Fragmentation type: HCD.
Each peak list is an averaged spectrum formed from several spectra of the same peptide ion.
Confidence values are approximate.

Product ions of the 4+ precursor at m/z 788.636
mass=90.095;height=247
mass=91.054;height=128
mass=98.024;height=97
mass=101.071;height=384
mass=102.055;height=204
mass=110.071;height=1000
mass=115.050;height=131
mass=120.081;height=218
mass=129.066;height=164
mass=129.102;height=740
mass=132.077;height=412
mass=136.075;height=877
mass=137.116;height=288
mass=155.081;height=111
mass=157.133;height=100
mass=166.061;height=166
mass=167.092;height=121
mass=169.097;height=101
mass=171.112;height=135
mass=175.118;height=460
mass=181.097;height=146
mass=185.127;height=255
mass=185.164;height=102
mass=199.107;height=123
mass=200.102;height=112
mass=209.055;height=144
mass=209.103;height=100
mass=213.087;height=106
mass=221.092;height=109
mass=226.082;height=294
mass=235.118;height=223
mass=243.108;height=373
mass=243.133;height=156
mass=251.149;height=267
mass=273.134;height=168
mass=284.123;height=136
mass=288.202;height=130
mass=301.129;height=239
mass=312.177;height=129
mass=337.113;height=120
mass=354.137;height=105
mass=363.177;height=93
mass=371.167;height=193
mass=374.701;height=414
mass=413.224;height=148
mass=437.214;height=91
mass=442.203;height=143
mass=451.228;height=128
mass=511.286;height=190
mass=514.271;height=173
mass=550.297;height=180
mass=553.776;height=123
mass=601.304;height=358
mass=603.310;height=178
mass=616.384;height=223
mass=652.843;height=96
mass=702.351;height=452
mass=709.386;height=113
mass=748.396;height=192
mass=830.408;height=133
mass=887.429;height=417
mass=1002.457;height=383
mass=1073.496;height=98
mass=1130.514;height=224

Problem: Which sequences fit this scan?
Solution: NQQALEMLKPHQEPTLYGAN[+0.9840]GQTSTTHR
Confidence: very strong, 99%
Other contenders: n/a

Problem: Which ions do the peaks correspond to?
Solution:
110.071: imm H
136.075: imm Y
175.118: y1
702.351: y6
887.429: y8
101.071: imm Q
1002.457: y9
243.108: b2
601.304: y5
226.082: b2-NH3
185.127: AL internal
1130.514: y11
235.118: PH internal
102.055: imm E
371.167: b3
603.310: PTLYGA internal
514.271: y4
129.066: GA internal
243.133: LE internal
413.224: y3
181.097: PT-H2O internal
442.203: b4
171.112: PT-CO internal
830.408: y7
312.177: y2
199.107: PT internal
200.102: QA internal
221.092: YG internal
354.137: b3-NH3
157.133: AL-CO internal
1073.496: y10
363.177: PHQ internal

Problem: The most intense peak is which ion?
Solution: m/z 110.071, ion imm H, the immonium ion of histidine.

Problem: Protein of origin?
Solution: Flagella synthesis protein FlgN (flgN, P43533), residues 104 to 131.

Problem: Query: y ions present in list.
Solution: y1, y2, y3, y4, y5, y6, y7, y8, y9, y10 and y11.

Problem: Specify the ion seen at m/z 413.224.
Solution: Ion y3 is the peak at m/z 413.224: the last 3 residues (THR), charge 1+.